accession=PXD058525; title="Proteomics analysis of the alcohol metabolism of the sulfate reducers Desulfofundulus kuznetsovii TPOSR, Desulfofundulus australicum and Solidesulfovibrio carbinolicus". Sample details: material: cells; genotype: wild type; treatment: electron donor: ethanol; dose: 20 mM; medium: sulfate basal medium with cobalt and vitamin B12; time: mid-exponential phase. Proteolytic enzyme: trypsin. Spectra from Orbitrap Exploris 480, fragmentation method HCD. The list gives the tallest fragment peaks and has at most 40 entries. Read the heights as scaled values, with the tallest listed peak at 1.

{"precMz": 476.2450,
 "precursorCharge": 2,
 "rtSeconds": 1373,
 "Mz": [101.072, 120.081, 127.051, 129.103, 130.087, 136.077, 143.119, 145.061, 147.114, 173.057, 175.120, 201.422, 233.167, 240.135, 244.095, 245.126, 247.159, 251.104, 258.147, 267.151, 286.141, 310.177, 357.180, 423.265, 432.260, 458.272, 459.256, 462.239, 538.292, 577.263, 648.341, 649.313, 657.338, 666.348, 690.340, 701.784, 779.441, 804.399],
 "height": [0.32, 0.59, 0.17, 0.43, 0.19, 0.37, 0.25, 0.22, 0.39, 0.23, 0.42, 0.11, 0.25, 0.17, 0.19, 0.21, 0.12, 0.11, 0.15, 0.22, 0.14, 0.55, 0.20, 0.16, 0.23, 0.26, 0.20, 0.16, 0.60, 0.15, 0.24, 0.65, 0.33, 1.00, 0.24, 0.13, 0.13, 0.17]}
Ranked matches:
1) DGLQDIYK - 99%
Chemical formula: C42H66N10O15
Theoretical neutral mass: 950.4709 Da
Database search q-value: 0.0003
From protein: Uncharacterized protein (C3Y92_10690, A0A4P6HKB6)
Labelled peaks: y1 +K (147.114) | y2 +Y (310.177) | y3 +I (423.265) | y4 +D (538.292) | y5 +Q (666.348) | y6 +L (779.441) | b2 +DG (173.057) | b3 +L (286.141) | y1-H2O (129.103) | y1-NH3 (130.087) | y5-H2O (648.341) | y5-NH3 (649.313) | a2 (145.061) | a3 (258.147) | QD internal (244.095) | LQD internal (357.180) | Imm-Q (101.072) | Imm-Y (136.077)